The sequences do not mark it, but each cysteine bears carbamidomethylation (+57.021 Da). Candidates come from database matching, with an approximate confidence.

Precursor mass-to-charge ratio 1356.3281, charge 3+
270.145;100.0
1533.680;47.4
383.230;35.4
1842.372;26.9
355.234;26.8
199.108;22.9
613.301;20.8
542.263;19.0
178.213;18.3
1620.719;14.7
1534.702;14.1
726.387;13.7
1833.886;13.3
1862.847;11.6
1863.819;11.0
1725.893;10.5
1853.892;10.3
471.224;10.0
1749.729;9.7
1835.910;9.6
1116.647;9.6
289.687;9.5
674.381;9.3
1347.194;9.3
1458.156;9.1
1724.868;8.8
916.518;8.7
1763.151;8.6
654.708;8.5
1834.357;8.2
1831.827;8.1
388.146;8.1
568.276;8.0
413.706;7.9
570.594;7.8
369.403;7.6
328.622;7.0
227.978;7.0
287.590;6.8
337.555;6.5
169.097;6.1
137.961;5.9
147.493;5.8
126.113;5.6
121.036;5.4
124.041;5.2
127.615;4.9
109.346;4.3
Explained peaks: -
Call: no peptide assigned
Neutral mass: 4065.962 Da

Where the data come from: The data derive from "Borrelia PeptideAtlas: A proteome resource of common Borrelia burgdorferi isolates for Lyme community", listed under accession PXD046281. In terms of species, the sample is from Borreliella burgdorferi. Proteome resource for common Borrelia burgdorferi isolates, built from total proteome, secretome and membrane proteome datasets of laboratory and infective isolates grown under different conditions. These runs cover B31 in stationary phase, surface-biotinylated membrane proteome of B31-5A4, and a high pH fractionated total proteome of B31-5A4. Sample conditions: run type: fraction series; strain: B31-5A4; extract: total proteome, high pH reversed-phase fractionation; fraction: fraction 1.